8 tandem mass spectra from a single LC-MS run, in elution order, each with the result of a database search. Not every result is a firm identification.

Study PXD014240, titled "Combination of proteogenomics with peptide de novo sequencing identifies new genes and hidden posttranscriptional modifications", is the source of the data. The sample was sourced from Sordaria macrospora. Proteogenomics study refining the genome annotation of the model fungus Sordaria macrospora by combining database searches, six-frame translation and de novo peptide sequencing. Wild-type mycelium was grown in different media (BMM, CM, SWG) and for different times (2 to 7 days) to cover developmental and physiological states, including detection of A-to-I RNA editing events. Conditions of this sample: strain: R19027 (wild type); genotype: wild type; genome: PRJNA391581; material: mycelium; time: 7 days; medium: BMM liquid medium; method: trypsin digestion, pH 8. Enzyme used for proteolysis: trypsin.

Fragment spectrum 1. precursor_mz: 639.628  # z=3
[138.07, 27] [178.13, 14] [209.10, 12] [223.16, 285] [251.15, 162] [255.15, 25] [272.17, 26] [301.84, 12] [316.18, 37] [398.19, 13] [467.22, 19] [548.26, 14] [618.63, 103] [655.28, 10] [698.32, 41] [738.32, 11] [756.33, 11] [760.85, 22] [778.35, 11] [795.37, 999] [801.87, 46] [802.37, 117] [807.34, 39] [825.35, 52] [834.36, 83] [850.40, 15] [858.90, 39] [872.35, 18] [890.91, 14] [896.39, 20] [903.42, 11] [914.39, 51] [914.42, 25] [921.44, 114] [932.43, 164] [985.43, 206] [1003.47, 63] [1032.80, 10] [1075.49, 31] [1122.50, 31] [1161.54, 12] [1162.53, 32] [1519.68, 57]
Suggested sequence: HIM(+15.99)GEATSAAHPD(-18.01)GSANPR (likely); or HIM(+15.99)GEATSAAHPDGS(-18.01)ANPR (long shot)
These differ only in where the modification sits.
Source protein: DNA ligase (SMACR_00082, A0A8S8ZKB7) | Observed mass: 1915.862 Da
Matched peaks, taking the likeliest candidate:
[138.07, 27](none) [178.13, 14](none) [209.10, 12](AH internal) [223.16, 285](a2) [251.15, 162](b2) [255.15, 25](y2-NH3) [272.17, 26](y2) [301.84, 12](none) [316.18, 37](none) [398.19, 13](b3) [467.22, 19](none) [548.26, 14](none) [618.63, 103](none) [655.28, 10](b6) [698.32, 41](y7) [738.32, 11](b7-H2O) [756.33, 11](b7) [760.85, 22](none) [778.35, 11](y8-NH3) [795.37, 999](y8) [801.87, 46](none) [802.37, 117](none) [807.34, 39](none) [825.35, 52](b8-H2O) [834.36, 83](none) [850.40, 15](none) [858.90, 39](none) [872.35, 18](none) [890.91, 14](none) [896.39, 20](b9-H2O) [903.42, 11](none) [914.39, 51](b9) [914.42, 25](y9-H2O) [921.44, 114](b10-CH4SO) [932.43, 164](y9) [985.43, 206](b10) [1003.47, 63](y10) [1032.80, 10](none) [1075.49, 31](none) [1122.50, 31](b11) [1161.54, 12](y12) [1162.53, 32](none) [1519.68, 57](y16)

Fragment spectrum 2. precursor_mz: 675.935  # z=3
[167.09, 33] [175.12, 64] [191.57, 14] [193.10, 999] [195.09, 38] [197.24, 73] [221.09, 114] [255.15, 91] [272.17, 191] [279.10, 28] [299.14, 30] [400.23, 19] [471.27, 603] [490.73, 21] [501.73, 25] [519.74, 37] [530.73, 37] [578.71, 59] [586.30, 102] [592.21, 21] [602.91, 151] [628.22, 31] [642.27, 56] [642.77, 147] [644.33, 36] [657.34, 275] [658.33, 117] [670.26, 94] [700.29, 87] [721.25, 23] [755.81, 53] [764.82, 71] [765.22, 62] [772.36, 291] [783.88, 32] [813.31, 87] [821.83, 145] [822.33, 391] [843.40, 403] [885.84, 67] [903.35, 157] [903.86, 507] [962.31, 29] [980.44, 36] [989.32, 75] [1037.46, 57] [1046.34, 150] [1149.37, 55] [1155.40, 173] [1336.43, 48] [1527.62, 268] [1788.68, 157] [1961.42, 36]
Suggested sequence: GYYDEDSHGHADADAQPR, carrying a sodium ion in place of a proton (+21.982 Da) at an undetermined site (very likely)
Source protein: Translation elongation factor IF5A C-terminal domain-containing protein (SMACR_01601, A0A8S8ZZ67) | Observed mass: 2024.783 Da
Matched peaks:
[167.09, 33](none) [175.12, 64](y1) [191.57, 14](none) [193.10, 999](a2) [195.09, 38](HG internal) [197.24, 73](none) [221.09, 114](b2) [255.15, 91](y2-NH3) [272.17, 191](y2) [279.10, 28](YD internal) [299.14, 30](none) [400.23, 19](y3) [471.27, 603](y4) [490.73, 21](y9^2+) [501.73, 25](none) [519.74, 37](none) [530.73, 37](none) [578.71, 59](none) [586.30, 102](y5) [592.21, 21](b10^2+) [602.91, 151](none) [628.22, 31](b5) [642.27, 56](none) [642.77, 147](none) [644.33, 36](none) [657.34, 275](y6) [658.33, 117](none) [670.26, 94](prec-NH3^3+) [700.29, 87](none) [721.25, 23](none) [755.81, 53](y14-NH3^2+) [764.82, 71](none) [765.22, 62](b6) [772.36, 291](y7) [783.88, 32](none) [813.31, 87](y15-NH3^2+) [821.83, 145](y15^2+) [822.33, 391](none) [843.40, 403](y8) [885.84, 67](none) [903.35, 157](y16^2+) [903.86, 507](none) [962.31, 29](none) [980.44, 36](y9) [989.32, 75](b8) [1037.46, 57](y10) [1046.34, 150](b9) [1149.37, 55](none) [1155.40, 173](none) [1336.43, 48](none) [1527.62, 268](y14) [1788.68, 157](y16-NH3) [1961.42, 36](none)

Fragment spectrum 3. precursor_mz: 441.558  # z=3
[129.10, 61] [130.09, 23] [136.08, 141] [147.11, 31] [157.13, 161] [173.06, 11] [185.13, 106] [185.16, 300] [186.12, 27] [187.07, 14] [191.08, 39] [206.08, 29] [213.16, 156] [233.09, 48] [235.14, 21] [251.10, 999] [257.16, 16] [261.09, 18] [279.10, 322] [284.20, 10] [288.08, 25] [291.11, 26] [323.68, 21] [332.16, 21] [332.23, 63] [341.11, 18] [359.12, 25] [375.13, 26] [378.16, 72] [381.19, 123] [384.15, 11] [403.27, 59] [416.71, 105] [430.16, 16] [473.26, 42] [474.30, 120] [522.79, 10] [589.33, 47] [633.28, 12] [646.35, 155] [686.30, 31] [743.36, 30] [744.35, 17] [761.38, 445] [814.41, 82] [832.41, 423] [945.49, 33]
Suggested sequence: DYVLAN(+0.98)GDAAGKK (near certain)
Formula: C57H91N15O21 | Share of listed intensity explained: 92% | Bond coverage: 10 of 12 | Source protein: MSC1 protein (SMACR_07332, A0A8S8ZCX6) | Observed mass: 1321.652 Da
Matched peaks:
[129.10, 61](y1-H2O) [130.09, 23](y1-NH3) [136.08, 141](Imm-Y) [147.11, 31](y1) [157.13, 161](LA-CO internal) [173.06, 11](N(+0.98)G internal) [185.13, 106](LA internal) [185.16, 300](VL-CO internal) [186.12, 27](GK internal) [187.07, 14](AN(+0.98) internal) [191.08, 39](none) [206.08, 29](none) [213.16, 156](VL internal) [233.09, 48](none) [235.14, 21](none) [251.10, 999](a2) [257.16, 16](AGK internal) [261.09, 18](b2-H2O) [279.10, 322](b2) [284.20, 10](VLA internal) [288.08, 25](N(+0.98)GD internal) [291.11, 26](none) [323.68, 21](y7^2+) [332.16, 21](none) [332.23, 63](y3) [341.11, 18](none) [359.12, 25](AN(+0.98)GD internal) [375.13, 26](none) [378.16, 72](b3) [381.19, 123](y8^2+) [384.15, 11](none) [403.27, 59](y4) [416.71, 105](y9^2+) [430.16, 16](none) [473.26, 42](y10^2+) [474.30, 120](y5) [522.79, 10](y11^2+) [589.33, 47](y6) [633.28, 12](none) [646.35, 155](y7) [686.30, 31](none) [743.36, 30](y8-H2O) [744.35, 17](y8-NH3) [761.38, 445](y8) [814.41, 82](none) [832.41, 423](y9) [945.49, 33](y10)

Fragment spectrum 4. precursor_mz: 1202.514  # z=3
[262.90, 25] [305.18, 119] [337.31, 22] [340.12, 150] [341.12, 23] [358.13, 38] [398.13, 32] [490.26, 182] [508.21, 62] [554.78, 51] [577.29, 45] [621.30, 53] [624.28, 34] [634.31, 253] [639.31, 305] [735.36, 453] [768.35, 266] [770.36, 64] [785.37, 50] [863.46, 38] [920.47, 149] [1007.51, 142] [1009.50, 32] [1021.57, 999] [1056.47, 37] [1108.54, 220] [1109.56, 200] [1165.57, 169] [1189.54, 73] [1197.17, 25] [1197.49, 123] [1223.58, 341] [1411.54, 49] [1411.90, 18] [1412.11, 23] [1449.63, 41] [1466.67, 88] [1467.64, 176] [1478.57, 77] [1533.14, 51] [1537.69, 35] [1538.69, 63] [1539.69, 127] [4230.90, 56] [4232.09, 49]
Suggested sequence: QGGN(+0.98)GKIEGTFDC(+57.02)ESNNEEANEDTSGKTGSGQGTK selected as M+1 (very likely)
Formula: C141H222N44O65S | Share of listed intensity explained: 54% | Bond coverage: 14 of 34 | Source protein: Uncharacterized protein (SMACR_05542, A0A8S9A1P9) | Observed mass: 3604.520 Da (M+1 peak)
Matched peaks:
[262.90, 25](none) [305.18, 119](y3) [337.31, 22](none) [340.12, 150](b4-H2O) [341.12, 23](none) [358.13, 38](b4) [398.13, 32](b5-NH3) [490.26, 182](y5) [508.21, 62](none) [554.78, 51](y12^2+) [577.29, 45](y6) [621.30, 53](none) [624.28, 34](none) [634.31, 253](y7) [639.31, 305](b7-NH3) [735.36, 453](y8) [768.35, 266](b8-NH3) [770.36, 64](none) [785.37, 50](b8) [863.46, 38](y9) [920.47, 149](y10) [1007.51, 142](y11) [1009.50, 32](none) [1021.57, 999](none) [1056.47, 37](none) [1108.54, 220](y12) [1109.56, 200](none) [1165.57, 169](none) [1189.54, 73](none) [1197.17, 25](none) [1197.49, 123](none) [1223.58, 341](y13) [1411.54, 49](none) [1411.90, 18](none) [1412.11, 23](none) [1449.63, 41](y15-NH3) [1466.67, 88](y15) [1467.64, 176](none) [1478.57, 77](none) [1533.14, 51](none) [1537.69, 35](y16) [1538.69, 63](y16 isotope) [1539.69, 127](none) [4230.90, 56](none) [4232.09, 49](none)

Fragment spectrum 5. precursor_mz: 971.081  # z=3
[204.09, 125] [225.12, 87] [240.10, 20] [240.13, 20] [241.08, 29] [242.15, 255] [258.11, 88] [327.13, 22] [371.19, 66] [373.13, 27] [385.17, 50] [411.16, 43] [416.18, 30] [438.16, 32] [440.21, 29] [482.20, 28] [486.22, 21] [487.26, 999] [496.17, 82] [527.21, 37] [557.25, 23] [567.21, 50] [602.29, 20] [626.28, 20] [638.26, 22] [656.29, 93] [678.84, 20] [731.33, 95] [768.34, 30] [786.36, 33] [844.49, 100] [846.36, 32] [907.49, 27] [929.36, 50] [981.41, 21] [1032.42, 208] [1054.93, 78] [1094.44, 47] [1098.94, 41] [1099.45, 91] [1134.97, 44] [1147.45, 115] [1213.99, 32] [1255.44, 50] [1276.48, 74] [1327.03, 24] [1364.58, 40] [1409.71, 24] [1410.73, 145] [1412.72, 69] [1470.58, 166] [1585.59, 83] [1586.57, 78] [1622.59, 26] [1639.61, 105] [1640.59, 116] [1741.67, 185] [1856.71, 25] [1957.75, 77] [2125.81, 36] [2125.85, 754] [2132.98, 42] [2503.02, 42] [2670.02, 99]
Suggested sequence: IQEDGTAAPATNGVN(+0.98)GHEDGEDEDPSQR selected as M+1 (very likely)
Formula: C115H176N36O53 | Share of listed intensity explained: 48% | Bond coverage: 14 of 27 | Source protein: Structural maintenance of chromosomes protein (SMACR_04013, A0A8S8ZMK8) | Observed mass: 2910.221 Da (M+1 peak)
Matched peaks:
[204.09, 125](none) [225.12, 87](b2-NH3) [240.10, 20](QE-H2O internal) [240.13, 20](AAP internal) [241.08, 29](none) [242.15, 255](b2) [258.11, 88](QE internal) [327.13, 22](none) [371.19, 66](b3) [373.13, 27](QED internal) [385.17, 50](none) [411.16, 43](none) [416.18, 30](none) [438.16, 32](none) [440.21, 29](none) [482.20, 28](none) [486.22, 21](b4) [487.26, 999](y4) [496.17, 82](none) [527.21, 37](none) [557.25, 23](none) [567.21, 50](none) [602.29, 20](y5) [626.28, 20](b6-H2O) [638.26, 22](none) [656.29, 93](none) [678.84, 20](none) [731.33, 95](y6) [768.34, 30](b8-H2O) [786.36, 33](b8) [844.49, 100](none) [846.36, 32](y7) [907.49, 27](none) [929.36, 50](none) [981.41, 21](none) [1032.42, 208](y9) [1054.93, 78](none) [1094.44, 47](none) [1098.94, 41](none) [1099.45, 91](none) [1134.97, 44](none) [1147.45, 115](y10) [1213.99, 32](none) [1255.44, 50](none) [1276.48, 74](y11) [1327.03, 24](none) [1364.58, 40](none) [1409.71, 24](none) [1410.73, 145](none) [1412.72, 69](none) [1470.58, 166](y13) [1585.59, 83](y14) [1586.57, 78](none) [1622.59, 26](none) [1639.61, 105](none) [1640.59, 116](none) [1741.67, 185](y16) [1856.71, 25](none) [1957.75, 77](none) [2125.81, 36](none) [2125.85, 754](none) [2132.98, 42](none) [2503.02, 42](b25-H2O) [2670.02, 99](none)

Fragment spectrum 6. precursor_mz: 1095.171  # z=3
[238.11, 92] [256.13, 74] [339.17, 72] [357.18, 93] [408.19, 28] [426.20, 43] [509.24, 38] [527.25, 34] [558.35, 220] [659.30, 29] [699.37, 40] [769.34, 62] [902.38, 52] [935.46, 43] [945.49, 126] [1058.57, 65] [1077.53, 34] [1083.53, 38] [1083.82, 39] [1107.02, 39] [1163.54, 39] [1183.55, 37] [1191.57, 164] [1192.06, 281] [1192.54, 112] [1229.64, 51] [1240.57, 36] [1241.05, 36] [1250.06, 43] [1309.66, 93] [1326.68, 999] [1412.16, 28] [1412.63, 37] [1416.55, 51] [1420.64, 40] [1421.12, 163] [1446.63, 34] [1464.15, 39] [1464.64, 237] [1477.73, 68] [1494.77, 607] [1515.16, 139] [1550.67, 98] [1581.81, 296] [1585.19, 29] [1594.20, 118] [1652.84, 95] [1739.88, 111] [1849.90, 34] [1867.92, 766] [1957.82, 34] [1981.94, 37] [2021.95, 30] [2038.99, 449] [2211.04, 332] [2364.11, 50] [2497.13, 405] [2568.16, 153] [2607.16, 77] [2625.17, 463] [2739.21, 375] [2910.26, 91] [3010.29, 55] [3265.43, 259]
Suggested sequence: PSATSTNGAN(+0.98)GNGNGNGASASPAPGNLSANDNIRR selected as M+1 (long shot); or PSATSTNGANGNGNGN(+0.98)GASASPAPGNLSANDNIRR selected as M+1 (long shot); or PSATSTNGANGNGN(+0.98)GNGASASPAPGNLSANDNIRR selected as M+1 (long shot)
Source protein: ATP citrate synthase (acl1, A0A8S8ZNB4) | Observed mass: 3282.491 Da (M+1 peak)
Matched peaks, taking the likeliest candidate:
[238.11, 92](none) [256.13, 74](b3) [339.17, 72](b4-H2O) [357.18, 93](b4) [408.19, 28](none) [426.20, 43](b5-H2O) [509.24, 38](none) [527.25, 34](b6-H2O) [558.35, 220](y4) [659.30, 29](b7) [699.37, 40](y13^2+) [769.34, 62](b9-H2O) [902.38, 52](b10) [935.46, 43](none) [945.49, 126](y8) [1058.57, 65](y9) [1077.53, 34](none) [1083.53, 38](none) [1083.82, 39](none) [1107.02, 39](none) [1163.54, 39](none) [1183.55, 37](none) [1191.57, 164](none) [1192.06, 281](none) [1192.54, 112](none) [1229.64, 51](y11) [1240.57, 36](none) [1241.05, 36](none) [1250.06, 43](none) [1309.66, 93](y12-NH3) [1326.68, 999](y12) [1412.16, 28](none) [1412.63, 37](none) [1416.55, 51](none) [1420.64, 40](none) [1421.12, 163](none) [1446.63, 34](none) [1464.15, 39](none) [1464.64, 237](none) [1477.73, 68](none) [1494.77, 607](y14) [1515.16, 139](none) [1550.67, 98](none) [1581.81, 296](y15) [1585.19, 29](none) [1594.20, 118](none) [1652.84, 95](y16) [1739.88, 111](y17) [1849.90, 34](none) [1867.92, 766](y19) [1957.82, 34](none) [1981.94, 37](none) [2021.95, 30](none) [2038.99, 449](y21) [2211.04, 332](none) [2364.11, 50](y25-NH3) [2497.13, 405](none) [2568.16, 153](none) [2607.16, 77](none) [2625.17, 463](none) [2739.21, 375](none) [2910.26, 91](none) [3010.29, 55](none) [3265.43, 259](none)

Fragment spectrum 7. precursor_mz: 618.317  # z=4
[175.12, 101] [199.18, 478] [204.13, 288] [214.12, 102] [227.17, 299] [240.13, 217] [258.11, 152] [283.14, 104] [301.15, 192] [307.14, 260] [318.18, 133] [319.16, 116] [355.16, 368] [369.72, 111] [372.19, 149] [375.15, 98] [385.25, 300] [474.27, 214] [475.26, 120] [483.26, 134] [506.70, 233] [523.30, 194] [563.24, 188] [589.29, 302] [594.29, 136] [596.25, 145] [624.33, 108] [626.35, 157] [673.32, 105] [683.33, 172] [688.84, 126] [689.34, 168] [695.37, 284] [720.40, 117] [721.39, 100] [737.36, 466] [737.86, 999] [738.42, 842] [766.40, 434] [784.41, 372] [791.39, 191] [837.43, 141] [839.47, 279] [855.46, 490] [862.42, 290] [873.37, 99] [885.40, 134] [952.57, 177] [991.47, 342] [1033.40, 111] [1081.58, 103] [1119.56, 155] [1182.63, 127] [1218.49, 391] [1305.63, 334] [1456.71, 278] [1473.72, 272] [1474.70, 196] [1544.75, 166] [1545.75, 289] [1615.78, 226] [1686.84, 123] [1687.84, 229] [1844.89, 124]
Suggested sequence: LLAGEAASAAAAPAADKEATTN(+0.98)GVNGK (likely); or LLAGEAASAAAAPAADKEATTNGVN(+0.98)GK (long shot)
These differ only in where the modification sits.
Source protein: PWWP domain-containing protein (SMACR_04341, A0A8S9A1I4) | Observed mass: 2469.239 Da
Matched peaks, taking the likeliest candidate:
[175.12, 101](none) [199.18, 478](a2) [204.13, 288](y2) [214.12, 102](VN internal) [227.17, 299](b2) [240.13, 217](AAP internal) [258.11, 152](AGE internal) [283.14, 104](none) [301.15, 192](y3-NH3) [307.14, 260](none) [318.18, 133](y3) [319.16, 116](none) [355.16, 368](PAAD internal) [369.72, 111](none) [372.19, 149](none) [375.15, 98](TTN(+0.98)G internal) [385.25, 300](none) [474.27, 214](none) [475.26, 120](none) [483.26, 134](PAADK internal) [506.70, 233](none) [523.30, 194](none) [563.24, 188](none) [589.29, 302](y6) [594.29, 136](none) [596.25, 145](none) [624.33, 108](none) [626.35, 157](b7) [673.32, 105](y7-NH3) [683.33, 172](none) [688.84, 126](y14^2+) [689.34, 168](y14^2+ isotope) [695.37, 284](b8-H2O) [720.40, 117](none) [721.39, 100](none) [737.36, 466](y15^2+) [737.86, 999](none) [738.42, 842](none) [766.40, 434](b9-H2O) [784.41, 372](b9) [791.39, 191](y8) [837.43, 141](none) [839.47, 279](none) [855.46, 490](b10) [862.42, 290](y9) [873.37, 99](none) [885.40, 134](none) [952.57, 177](none) [991.47, 342](y10) [1033.40, 111](none) [1081.58, 103](none) [1119.56, 155](y11) [1182.63, 127](none) [1218.49, 391](none) [1305.63, 334](y13) [1456.71, 278](none) [1473.72, 272](y15) [1474.70, 196](none) [1544.75, 166](y16) [1545.75, 289](y16 isotope) [1615.78, 226](y17) [1686.84, 123](y18) [1687.84, 229](y18 isotope) [1844.89, 124](y20)

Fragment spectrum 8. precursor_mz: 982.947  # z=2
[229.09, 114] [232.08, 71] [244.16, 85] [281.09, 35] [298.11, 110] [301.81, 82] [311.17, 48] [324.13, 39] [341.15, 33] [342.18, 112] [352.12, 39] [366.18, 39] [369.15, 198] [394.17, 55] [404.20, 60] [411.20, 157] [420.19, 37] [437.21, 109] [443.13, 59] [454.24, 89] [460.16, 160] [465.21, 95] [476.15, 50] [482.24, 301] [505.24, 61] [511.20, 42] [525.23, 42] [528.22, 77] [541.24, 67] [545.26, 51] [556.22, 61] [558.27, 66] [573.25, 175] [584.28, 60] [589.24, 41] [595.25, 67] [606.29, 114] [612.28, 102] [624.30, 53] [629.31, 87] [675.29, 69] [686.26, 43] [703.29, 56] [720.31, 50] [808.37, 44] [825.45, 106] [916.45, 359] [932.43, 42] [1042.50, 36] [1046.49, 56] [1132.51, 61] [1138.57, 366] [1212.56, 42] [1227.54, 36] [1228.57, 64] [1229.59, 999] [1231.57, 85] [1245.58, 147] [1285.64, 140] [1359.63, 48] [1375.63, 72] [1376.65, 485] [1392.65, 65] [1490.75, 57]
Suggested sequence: AC(+57.02)NNIFP(+15.99)SEPNVTTC(+57.02)PK (likely)
Observed mass: 1963.879 Da
Matched peaks:
[229.09, 114](none) [232.08, 71](b2) [244.16, 85](y2) [281.09, 35](none) [298.11, 110](none) [301.81, 82](none) [311.17, 48](PNV internal) [324.13, 39](none) [341.15, 33](none) [342.18, 112](NNI internal) [352.12, 39](none) [366.18, 39](none) [369.15, 198](none) [394.17, 55](none) [404.20, 60](y3) [411.20, 157](none) [420.19, 37](none) [437.21, 109](none) [443.13, 59](b4-NH3) [454.24, 89](none) [460.16, 160](b4) [465.21, 95](none) [476.15, 50](none) [482.24, 301](none) [505.24, 61](y4) [511.20, 42](none) [525.23, 42](none) [528.22, 77](none) [541.24, 67](none) [545.26, 51](none) [556.22, 61](b5-NH3) [558.27, 66](none) [573.25, 175](b5) [584.28, 60](none) [589.24, 41](none) [595.25, 67](none) [606.29, 114](y5) [612.28, 102](none) [624.30, 53](none) [629.31, 87](none) [675.29, 69](none) [686.26, 43](none) [703.29, 56](b6-NH3) [720.31, 50](b6) [808.37, 44](none) [825.45, 106](none) [916.45, 359](y8) [932.43, 42](none) [1042.50, 36](none) [1046.49, 56](none) [1132.51, 61](none) [1138.57, 366](none) [1212.56, 42](none) [1227.54, 36](none) [1228.57, 64](none) [1229.59, 999](none) [1231.57, 85](none) [1245.58, 147](y11) [1285.64, 140](none) [1359.63, 48](none) [1375.63, 72](y12-NH3) [1376.65, 485](none) [1392.65, 65](y12) [1490.75, 57](none)